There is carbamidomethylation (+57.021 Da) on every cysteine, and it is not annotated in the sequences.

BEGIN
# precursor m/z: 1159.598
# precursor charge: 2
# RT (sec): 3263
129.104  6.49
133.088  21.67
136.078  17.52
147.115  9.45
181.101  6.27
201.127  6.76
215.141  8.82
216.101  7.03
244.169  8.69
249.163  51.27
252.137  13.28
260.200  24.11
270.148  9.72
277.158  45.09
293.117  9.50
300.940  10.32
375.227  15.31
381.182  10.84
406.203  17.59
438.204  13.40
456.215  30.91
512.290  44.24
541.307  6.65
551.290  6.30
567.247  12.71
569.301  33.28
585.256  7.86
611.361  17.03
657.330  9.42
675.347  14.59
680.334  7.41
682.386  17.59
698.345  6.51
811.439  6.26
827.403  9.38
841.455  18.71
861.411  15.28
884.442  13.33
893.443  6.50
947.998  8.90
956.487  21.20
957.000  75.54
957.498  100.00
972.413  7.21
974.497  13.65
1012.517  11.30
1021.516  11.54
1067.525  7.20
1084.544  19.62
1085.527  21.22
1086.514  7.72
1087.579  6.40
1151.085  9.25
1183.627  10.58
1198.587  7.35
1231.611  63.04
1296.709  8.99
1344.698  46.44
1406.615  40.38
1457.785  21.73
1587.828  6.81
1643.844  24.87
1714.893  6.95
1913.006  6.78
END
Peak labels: 129.104 y1-H2O; 136.078 Imm-Y; 147.115 y1; 249.163 a2; 252.137 int PTA-H2O; 260.200 y2; 270.148 int PTA; 277.158 b2; 293.117 int YE; 375.227 y3; 406.203 b3; 456.215 int PTAGE; 512.290 y4; 569.301 int PTAGEI; 611.361 y5; 657.330 b6-H2O; 675.347 b6; 841.455 y7; 861.411 b8; 947.998 y17-H2O 2+; 956.487 y8; 957.000 y17 2+; 957.498 y17 2+ isotope; 974.497 b9; 1012.517 y18-H2O 2+; 1021.516 y18 2+; 1067.525 y9-NH3; 1084.544 y9; 1087.579 b10; 1151.085 parent-NH3 2+; 1231.611 y10; 1344.698 y11; 1457.785 y12; 1643.844 y14; 1714.893 y15; 1913.006 y17
Likeliest peptide: LYEPTAGEIIFQDTEVHDIK
Certainty: secure
Other candidates: none
Chemical formula: C105H160N24O35
Share of listed intensity explained: 74%
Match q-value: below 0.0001
Stretches of unproven order: L1-Y2, P4-T5, G7-E8, T14-E15

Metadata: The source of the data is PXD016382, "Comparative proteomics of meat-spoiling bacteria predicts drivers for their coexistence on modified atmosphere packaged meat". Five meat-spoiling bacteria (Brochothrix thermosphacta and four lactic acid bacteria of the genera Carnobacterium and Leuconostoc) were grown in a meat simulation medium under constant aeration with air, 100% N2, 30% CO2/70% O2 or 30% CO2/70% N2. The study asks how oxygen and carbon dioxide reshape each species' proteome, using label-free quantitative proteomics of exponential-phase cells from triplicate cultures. Recorded for this sample: material: bacterial cells; medium: meat simulation medium; time: exponential growth phase. The digesting enzyme was trypsin. Instrument = Q Exactive HF-X; fragmentation = HCD.